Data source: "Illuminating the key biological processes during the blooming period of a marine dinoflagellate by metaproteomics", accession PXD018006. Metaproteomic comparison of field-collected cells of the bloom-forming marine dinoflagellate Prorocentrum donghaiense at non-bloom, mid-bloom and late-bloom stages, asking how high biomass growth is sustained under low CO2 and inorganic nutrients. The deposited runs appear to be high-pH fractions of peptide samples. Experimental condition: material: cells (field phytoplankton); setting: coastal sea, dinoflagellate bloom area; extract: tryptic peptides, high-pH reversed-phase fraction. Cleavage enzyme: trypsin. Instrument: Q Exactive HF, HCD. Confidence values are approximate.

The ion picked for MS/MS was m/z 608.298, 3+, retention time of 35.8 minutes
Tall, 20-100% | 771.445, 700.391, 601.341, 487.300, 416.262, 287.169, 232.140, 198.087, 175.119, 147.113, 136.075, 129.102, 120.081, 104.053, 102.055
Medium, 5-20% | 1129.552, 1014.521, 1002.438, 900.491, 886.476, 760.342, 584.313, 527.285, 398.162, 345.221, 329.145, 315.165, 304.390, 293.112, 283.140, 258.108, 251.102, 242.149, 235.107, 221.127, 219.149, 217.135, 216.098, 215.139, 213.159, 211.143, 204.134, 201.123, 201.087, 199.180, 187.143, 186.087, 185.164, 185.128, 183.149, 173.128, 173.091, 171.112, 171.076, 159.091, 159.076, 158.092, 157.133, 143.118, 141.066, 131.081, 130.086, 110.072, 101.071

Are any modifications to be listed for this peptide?
No.

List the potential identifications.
{"ASGVTSAADYEAVNAALGR": "99%"}

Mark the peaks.
y1	175.119
y2	232.140
y3	345.221
y4	416.262
y5	487.300
y6	601.341
y8	771.445
y9	900.491
b2	159.076
b3	216.098
b4	315.165
b9	760.342
y1-NH3	158.092
y6-NH3	584.313
b2-H2O	141.066
b3-H2O	198.087
a2	131.081
a4	287.169
internal AV-CO	143.118
internal AL-CO	157.133
internal AV	171.112
internal EA-CO	173.091
internal VT-CO	173.128
internal AL	185.128
internal NA	186.087
internal EA	201.087
internal VT	201.123
internal ALG	242.149
internal AAD	258.108
internal YE	293.112
Imm-E	102.055
Imm-Y	136.075

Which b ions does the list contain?
b2, b3, b4 and b9.

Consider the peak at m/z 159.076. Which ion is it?
The ion at m/z 159.076 is b2, corresponding to the first 2 residues (AS), charge 1+.

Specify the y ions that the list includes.
y1, y2, y3, y4, y5, y6, y8 and y9.